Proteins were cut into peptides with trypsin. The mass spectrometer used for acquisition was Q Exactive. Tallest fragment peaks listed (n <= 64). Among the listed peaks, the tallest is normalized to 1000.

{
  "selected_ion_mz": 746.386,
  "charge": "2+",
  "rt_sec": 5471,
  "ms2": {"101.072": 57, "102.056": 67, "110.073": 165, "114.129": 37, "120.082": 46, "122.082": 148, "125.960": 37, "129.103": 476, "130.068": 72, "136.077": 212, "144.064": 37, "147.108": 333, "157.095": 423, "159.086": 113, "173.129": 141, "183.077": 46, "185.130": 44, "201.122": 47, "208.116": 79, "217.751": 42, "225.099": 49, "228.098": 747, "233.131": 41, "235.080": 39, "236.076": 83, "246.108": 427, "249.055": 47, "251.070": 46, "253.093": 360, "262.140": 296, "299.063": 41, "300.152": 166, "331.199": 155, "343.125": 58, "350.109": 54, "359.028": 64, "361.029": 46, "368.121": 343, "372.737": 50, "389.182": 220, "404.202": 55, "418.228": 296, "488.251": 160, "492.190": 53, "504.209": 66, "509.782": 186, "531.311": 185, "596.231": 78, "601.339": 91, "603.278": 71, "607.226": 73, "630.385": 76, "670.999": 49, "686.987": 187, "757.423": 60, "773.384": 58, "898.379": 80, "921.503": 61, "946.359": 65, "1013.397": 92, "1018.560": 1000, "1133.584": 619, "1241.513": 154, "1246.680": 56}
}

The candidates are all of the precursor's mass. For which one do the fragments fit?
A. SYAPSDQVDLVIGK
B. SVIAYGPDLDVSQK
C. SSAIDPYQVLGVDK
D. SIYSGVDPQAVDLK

(C)
Count the b and y ions that match: 0 for A, 0 for B, 10 for C and 1 for D.

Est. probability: 99%
Annotated peaks: 262.140 y2 | 418.228 y4 | 531.311 y5 | 630.385 y6 | 921.503 y8 | 1018.560 y9 | 509.782 y9++ | 1133.584 y10 | 1246.680 y11 | 246.108 b3 | 129.103 y1-H2O | 228.098 b3-H2O | 185.130 AI internal | 389.182 PYQ internal | 488.251 PYQV internal | 504.209 DPYQ internal | 601.339 PYQVL internal | 101.072 immonium Q | 136.077 immonium Y